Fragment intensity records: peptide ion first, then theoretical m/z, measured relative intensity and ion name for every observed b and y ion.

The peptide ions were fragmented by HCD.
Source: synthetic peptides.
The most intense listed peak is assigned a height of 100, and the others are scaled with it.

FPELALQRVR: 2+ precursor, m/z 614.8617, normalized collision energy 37
175.119,100(y1)  245.128,15(b2)  274.187,10(y2)
374.171,19(b3)  428.280,39(y7 2+)  541.327,76(y9 2+)
671.431,8(y5)  742.468,10(y6)  855.552,10(y7)
955.536,15(b8)  984.595,12(y8)

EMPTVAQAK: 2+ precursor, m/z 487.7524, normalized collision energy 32
147.113,4(y1)  218.150,6(y2)  261.090,6(b2)
346.208,6(y3)  357.711,100(y7 2+)  417.246,25(y4)
516.314,28(y5)  617.362,36(y6)  714.414,56(y7)

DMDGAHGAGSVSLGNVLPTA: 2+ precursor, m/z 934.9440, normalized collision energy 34
191.103,18(y2)  247.075,1(b2)  288.155,100(y3)
401.239,12(y4)  490.160,1(b5)  543.219,4(b12 2+)
627.219,8(b6)  628.272,5(b14 2+)  684.241,4(b7)
685.294,4(b15 2+)  734.828,16(b16 2+)  755.278,9(b8)
812.299,4(b9)  871.488,11(y9)  899.331,6(b10)
998.400,8(b11)  1085.432,8(b12)  1198.516,4(b13)
1255.537,4(b14)  1369.580,8(b15)  1468.649,5(b16)
1581.733,3(b17)

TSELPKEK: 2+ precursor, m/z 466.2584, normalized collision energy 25
147.113,9(y1)  189.087,44(b2)  276.155,5(y2)
307.697,1(y5 2+)  318.130,34(b3)  372.219,9(y6 2+)
404.250,4(y3)  415.735,40(y7 2+)  431.214,11(b4)
501.303,100(y4)  614.387,43(y5)  743.430,85(y6)
785.404,10(b7)  830.462,26(y7)

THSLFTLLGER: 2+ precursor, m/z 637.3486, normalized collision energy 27
175.119,4(y1)  239.114,65(b2)  326.146,15(b3)
361.183,6(y3)  439.230,6(b4)  474.267,4(y4)
586.298,5(b5)  586.825,21(y10 2+)  687.346,2(b6)
688.399,14(y6)  800.430,2(b7)  835.467,27(y7)
913.514,3(b8)  948.551,25(y8)  1035.583,100(y9)

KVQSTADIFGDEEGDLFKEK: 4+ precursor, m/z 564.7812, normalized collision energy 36
147.113,18(y1)  228.171,4(b2)  276.155,17(y2)
332.705,2(y5 2+)  356.229,14(b3)  390.219,1(y6 2+)
404.250,26(y3)  418.729,4(y7 2+)  443.261,6(b4)
471.889,2(y12 3+)  483.251,4(y8 2+)  544.309,7(b5)
547.772,10(y9 2+)  551.319,25(y4)  605.285,13(y10 2+)
615.346,11(b6)  633.796,41(y11 2+)  634.299,27(y17 3+)
664.403,21(y5)  707.330,23(y12 2+)  730.373,100(b7)
763.872,1(y13 2+)  779.430,7(y6)  836.451,42(y7)
843.457,24(b8)  965.494,22(y8)  1094.536,7(y9)
1209.563,5(y10)  1266.585,10(y11)  1413.653,2(y12)

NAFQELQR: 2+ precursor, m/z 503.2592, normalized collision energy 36
175.119,45(y1)  186.087,41(b2)  303.178,15(y2)
333.156,20(b3)  416.262,37(y3)  545.304,63(y4)
673.363,81(y5)  820.431,100(y6)  891.468,10(y7)